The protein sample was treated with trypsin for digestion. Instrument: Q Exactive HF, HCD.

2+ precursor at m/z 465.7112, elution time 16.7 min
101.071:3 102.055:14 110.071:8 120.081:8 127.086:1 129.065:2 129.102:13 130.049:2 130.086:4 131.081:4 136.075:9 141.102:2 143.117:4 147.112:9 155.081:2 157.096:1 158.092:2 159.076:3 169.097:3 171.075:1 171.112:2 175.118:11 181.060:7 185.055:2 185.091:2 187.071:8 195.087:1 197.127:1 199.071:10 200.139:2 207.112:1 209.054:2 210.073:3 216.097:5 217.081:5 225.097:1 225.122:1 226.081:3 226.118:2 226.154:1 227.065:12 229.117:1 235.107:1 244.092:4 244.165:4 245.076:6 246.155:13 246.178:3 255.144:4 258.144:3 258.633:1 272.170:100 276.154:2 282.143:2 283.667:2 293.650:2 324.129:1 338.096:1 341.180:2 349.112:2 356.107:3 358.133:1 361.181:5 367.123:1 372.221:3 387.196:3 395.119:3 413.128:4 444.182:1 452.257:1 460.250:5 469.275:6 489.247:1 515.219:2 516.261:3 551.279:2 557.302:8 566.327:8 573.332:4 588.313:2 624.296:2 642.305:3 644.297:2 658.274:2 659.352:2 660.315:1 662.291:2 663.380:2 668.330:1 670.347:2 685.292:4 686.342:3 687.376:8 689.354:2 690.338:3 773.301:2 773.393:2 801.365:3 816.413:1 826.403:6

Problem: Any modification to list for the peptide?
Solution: No, there is none to report.

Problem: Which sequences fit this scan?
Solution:
1. EDEGLDPR	99%

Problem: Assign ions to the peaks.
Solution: y2 (272.170), a1 (102.055), b2-H2O (227.065), y1 (175.118), y5 (557.302), b2 (245.076), a2 (217.081), b4-H2O (413.128), y2-NH3 (255.144), y3 (387.196), y6 (686.342), b3-H2O (356.107), y7 (801.365), y1-NH3 (158.092), y6-H2O (668.330)

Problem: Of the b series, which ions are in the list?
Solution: b2.

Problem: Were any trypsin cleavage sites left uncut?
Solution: Zero.